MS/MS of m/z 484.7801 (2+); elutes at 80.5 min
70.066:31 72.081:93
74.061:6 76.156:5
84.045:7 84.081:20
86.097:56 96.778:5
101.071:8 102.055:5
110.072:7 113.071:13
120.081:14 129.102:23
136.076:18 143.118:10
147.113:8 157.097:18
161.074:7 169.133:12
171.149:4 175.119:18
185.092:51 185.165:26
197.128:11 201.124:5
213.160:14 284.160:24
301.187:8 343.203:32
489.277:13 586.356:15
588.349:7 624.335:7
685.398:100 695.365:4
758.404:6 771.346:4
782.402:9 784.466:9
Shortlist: {"SPVPVSVQR": 0.99}
PTMs: none; Elemental formula: C42H73N13O13; Calculated mass: 967.5451 Da; Matched intensity: 59%; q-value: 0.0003; Observed mass: 967.546 Da; Peptide ends: one end was not made by the enzyme
Labelled peaks: 175.119 is y1+ +R, 489.277 is y4+ +SVQ, 588.349 is y5+ +V, 685.398 is y6+ +P, 343.203 is y6++, 784.466 is y7+ +V, 185.092 is b2+ +SP, 284.160 is b3+ +V, 157.097 is a2+, 169.133 is int. PV-CO, 197.128 is int. PV, 70.066 is P immonium, 72.081 is V immonium, 84.045 is Q-NH3 immonium, 101.071 is Q immonium

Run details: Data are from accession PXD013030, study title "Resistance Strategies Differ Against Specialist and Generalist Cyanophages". The sample: organism: Synechococcus; treatment: cyanophage infection. Digested with trypsin. Mass spectrometer Q Exactive, fragmentation HCD.